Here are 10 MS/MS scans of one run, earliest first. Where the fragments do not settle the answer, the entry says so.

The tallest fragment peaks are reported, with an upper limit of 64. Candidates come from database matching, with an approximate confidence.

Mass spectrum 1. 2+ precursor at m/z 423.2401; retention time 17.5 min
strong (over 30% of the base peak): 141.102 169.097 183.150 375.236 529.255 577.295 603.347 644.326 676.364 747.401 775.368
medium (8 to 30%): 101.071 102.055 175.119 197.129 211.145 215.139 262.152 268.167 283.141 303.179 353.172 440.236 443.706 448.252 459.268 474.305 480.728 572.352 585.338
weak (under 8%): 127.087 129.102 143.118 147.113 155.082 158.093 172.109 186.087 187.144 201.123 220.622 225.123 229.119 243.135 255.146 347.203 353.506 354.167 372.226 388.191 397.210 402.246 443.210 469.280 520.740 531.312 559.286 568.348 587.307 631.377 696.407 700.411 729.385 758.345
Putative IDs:
- ELEVISR 0.90
Peak annotations:
175.119 y1
262.152 y2
375.236 y3
474.305 y4
603.347 y5
243.135 b2
158.093 y1-NH3
585.338 y5-H2O
225.123 b2-H2O
354.167 b3-H2O
102.055 a1
215.139 a2

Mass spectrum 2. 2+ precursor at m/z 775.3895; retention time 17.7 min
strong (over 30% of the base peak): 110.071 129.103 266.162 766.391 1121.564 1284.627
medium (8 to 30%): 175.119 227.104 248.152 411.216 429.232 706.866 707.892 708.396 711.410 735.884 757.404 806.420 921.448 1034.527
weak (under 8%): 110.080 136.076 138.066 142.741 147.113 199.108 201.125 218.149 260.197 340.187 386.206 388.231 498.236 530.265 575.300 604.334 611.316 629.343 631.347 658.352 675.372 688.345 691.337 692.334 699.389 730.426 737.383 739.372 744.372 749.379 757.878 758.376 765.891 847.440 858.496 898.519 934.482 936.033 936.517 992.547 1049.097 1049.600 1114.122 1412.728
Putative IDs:
- HKYSLDMATASVAR 0.90
Peak annotations:
175.119 y1
806.420 y8
921.448 y9
1034.527 y10
1121.564 y11
1284.627 y12
1412.728 y13
706.866 y13++
266.162 b2
629.343 b5
744.372 b6
688.345 b13++
658.352 y7-NH3
248.152 b2-H2O
411.216 b3-H2O
766.391 p-H2O++
201.125 int. SL
110.071 Imm-H
136.076 Imm-Y

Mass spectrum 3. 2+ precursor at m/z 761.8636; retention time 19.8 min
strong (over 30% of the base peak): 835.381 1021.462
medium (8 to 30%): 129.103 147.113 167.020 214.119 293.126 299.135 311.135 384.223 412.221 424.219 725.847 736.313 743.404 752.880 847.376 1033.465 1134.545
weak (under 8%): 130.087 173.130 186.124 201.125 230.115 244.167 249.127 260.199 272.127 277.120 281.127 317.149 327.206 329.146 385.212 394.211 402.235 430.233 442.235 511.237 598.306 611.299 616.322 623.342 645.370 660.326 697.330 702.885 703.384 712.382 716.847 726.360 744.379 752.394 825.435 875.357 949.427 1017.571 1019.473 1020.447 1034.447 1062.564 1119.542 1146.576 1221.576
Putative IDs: unidentified

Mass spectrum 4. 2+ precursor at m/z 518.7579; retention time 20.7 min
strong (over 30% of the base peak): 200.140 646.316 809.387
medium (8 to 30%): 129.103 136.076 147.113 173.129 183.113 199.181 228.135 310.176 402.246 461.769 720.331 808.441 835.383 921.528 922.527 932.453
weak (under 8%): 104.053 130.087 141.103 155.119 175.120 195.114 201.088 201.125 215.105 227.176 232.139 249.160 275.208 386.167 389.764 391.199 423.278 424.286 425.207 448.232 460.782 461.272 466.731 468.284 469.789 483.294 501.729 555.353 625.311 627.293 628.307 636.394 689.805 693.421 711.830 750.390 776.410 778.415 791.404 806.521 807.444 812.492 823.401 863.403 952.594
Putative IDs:
- NLYEDGLGR 0.70
- anything else 0.30
Peak annotations:
175.120 y1
232.139 y2
402.246 y4
646.316 y6
809.387 y7
228.135 b2
391.199 b3
628.307 y6-H2O
200.140 a2
136.076 Imm-Y

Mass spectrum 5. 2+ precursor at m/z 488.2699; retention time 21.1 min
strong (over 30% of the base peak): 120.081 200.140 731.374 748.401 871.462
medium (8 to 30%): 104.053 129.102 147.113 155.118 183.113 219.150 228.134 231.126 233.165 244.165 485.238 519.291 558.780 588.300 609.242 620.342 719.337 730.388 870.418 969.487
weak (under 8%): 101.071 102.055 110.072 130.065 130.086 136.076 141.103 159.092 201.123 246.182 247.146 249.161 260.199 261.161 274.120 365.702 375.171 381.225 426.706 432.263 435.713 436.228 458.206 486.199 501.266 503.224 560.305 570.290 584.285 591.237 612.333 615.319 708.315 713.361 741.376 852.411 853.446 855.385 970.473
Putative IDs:
- NIQTSWVK 0.98
Peak annotations:
147.113 y1
246.182 y2
432.263 y3
519.291 y4
620.342 y5
748.401 y6
228.134 b2
129.102 y1-H2O
130.086 y1-NH3
730.388 y6-H2O
731.374 y6-NH3
365.702 y6-H2O++
200.140 a2
274.120 int. SW
503.224 int. QTSW
101.071 Imm-Q
159.092 Imm-W

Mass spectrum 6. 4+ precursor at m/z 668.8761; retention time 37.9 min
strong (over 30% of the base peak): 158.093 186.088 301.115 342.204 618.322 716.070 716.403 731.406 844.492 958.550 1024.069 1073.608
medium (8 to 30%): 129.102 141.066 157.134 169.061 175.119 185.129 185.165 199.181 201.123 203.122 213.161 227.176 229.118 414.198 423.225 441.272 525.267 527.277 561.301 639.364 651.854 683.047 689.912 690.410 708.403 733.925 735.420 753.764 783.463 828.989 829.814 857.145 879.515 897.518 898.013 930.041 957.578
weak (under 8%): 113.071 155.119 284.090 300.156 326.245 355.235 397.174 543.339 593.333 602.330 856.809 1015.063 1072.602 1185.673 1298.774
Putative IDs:
- NADLIVMGTTGKTGLDKLLLGSVAER 0.99
Peak annotations:
175.119 y1
561.301 y5
618.322 y6
731.406 y7
844.492 y8
957.578 y9
543.339 y10++
828.989 y16++
879.515 y17++
930.041 y18++
958.550 y19++
639.364 y19+++
1024.069 y20++
683.047 y20+++
1073.608 y21++
716.070 y21+++
753.764 y22+++
186.088 b2
301.115 b3
414.198 b4
1015.063 y20-H2O++
169.061 b2-NH3
284.090 b3-NH3
397.174 b4-NH3
158.093 a2
185.165 int. IV-CO
199.181 int. LI-CO
201.123 int. DL-CO
213.161 int. IV
227.176 int. LI
229.118 int. DL
300.156 int. ADL
326.245 int. LIV
342.204 int. DLI
441.272 int. DLIV
716.403 y21+++ isotope

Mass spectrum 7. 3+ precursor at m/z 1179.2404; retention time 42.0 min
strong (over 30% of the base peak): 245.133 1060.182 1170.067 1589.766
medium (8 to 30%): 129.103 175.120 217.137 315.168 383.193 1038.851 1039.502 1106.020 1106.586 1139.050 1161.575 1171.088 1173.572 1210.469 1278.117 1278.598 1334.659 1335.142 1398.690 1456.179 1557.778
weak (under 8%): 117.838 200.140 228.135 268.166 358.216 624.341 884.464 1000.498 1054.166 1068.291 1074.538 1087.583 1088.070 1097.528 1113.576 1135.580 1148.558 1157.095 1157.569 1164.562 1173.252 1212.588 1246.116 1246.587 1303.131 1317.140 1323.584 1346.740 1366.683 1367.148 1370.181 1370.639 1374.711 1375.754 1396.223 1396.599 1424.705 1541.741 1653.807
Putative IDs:
- MLIPGLDGAIMEM(+15.99)NVGEERELDLTAENAFGKR 0.75
- MLIPGLDGAIM(+15.99)EMNVGEERELDLTAENAFGKR 0.15
The site of the modification is ambiguous.
Peak annotations for the leading candidate:
175.120 y1
1106.586 y10
1074.538 y19++
1212.588 y21++
1278.117 y22++
1334.659 y23++
1370.181 y24++
1398.690 y25++
1456.179 y26++
1589.766 y29++
1060.182 y29+++
245.133 b2
358.216 b3
1139.050 y20-H2O++
1366.683 y25-CH4SO++
1370.639 b13-H2O
217.137 a2
1173.252 p-H2O+++
1173.572 p-NH3+++
268.166 int. IPG
383.193 int. PGLD

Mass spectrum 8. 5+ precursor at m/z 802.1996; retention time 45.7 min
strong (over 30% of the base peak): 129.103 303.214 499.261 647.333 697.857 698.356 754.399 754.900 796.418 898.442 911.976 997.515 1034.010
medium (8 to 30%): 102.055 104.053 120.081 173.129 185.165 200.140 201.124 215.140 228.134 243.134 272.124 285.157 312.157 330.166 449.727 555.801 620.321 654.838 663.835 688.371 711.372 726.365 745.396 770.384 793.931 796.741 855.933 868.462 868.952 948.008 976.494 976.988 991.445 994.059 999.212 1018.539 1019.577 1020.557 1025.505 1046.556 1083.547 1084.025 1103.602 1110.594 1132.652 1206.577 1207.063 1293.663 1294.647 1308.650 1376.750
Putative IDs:
- IGHYVEAQVLESIGVDMVDESEVLTPADEVNHIDKR 0.90
Peak annotations:
303.214 y2
1293.663 y11
647.333 y11++
697.857 y12++
754.399 y13++
868.462 y15++
911.976 y16++
976.494 y17++
1034.010 y18++
1083.547 y19++
1206.577 y21++
770.384 b7
898.442 b8
449.727 b8++
997.515 b9
499.261 b9++
1110.594 b10
555.801 b10++
620.321 b11++
663.835 b12++
855.933 b16++
745.396 y13-H2O++
1025.505 y18-NH3++
1308.650 b12-H2O
654.838 b12-H2O++
711.372 b13-H2O++
1084.025 b20-H2O++
173.129 int. SI-CO
200.140 int. QV-CO
201.124 int. SI
215.140 int. LT
228.134 int. QV
243.134 int. LE
272.124 int. GVD
312.157 int. LES-H2O
330.166 int. LES
102.055 Imm-E
104.053 Imm-M
698.356 y12++ isotope
754.900 y13++ isotope
976.988 y17++ isotope

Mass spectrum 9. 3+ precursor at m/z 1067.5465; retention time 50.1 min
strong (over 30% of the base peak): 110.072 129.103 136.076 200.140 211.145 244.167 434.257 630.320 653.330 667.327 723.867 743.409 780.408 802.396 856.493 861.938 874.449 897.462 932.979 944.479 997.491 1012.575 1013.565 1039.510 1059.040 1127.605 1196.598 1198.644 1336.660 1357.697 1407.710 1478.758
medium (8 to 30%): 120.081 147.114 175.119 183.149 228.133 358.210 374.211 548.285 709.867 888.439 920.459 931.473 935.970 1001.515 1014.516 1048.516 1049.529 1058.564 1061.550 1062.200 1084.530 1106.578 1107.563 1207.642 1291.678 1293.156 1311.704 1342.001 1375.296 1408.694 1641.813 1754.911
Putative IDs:
- TGETVKGEPAPEHLLYAAETMEEALVSTVK 0.90
Peak annotations:
147.114 y1
434.257 y4
1106.578 y10
1207.642 y11
1336.660 y12
1407.710 y13
1478.758 y14
1641.813 y15
1754.911 y16
1293.156 y24++
802.396 b8
1196.598 b12
667.327 b13++
723.867 b14++
780.408 b15++
861.938 b16++
897.462 b17++
932.979 b18++
997.491 b19++
129.103 y1-H2O
1059.040 y19-NH3++
1107.563 y20-NH3++
1049.529 b11-H2O
888.439 b17-H2O++
1039.510 b20-NH3++
1061.550 p-H2O+++
110.072 Imm-H
136.076 Imm-Y

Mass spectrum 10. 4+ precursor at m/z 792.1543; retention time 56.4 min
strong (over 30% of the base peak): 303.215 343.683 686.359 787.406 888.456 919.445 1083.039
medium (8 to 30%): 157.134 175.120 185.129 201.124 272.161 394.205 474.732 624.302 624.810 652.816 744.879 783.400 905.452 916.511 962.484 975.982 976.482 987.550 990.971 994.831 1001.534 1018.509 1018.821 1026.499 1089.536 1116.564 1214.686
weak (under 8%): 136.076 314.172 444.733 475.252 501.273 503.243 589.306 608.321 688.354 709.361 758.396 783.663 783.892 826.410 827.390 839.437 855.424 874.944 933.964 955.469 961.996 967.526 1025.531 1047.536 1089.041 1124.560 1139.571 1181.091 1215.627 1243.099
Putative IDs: unassigned

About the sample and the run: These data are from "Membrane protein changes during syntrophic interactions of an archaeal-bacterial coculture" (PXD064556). Species listed for the study: Nitratidesulfovibrio vulgaris str. Hildenborough and Methanococcus maripaludis S2. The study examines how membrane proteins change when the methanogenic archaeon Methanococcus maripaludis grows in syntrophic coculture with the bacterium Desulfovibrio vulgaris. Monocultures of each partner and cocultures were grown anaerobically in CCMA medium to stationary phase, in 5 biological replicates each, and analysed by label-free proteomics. Sample details: treatment: monoculture; material: whole cells; medium: CCMA medium, anaerobic, 37 °C; time: stationary phase. The protease used was trypsin. The measurements used Orbitrap Exploris 480 as the mass spectrometer and HCD for fragmentation.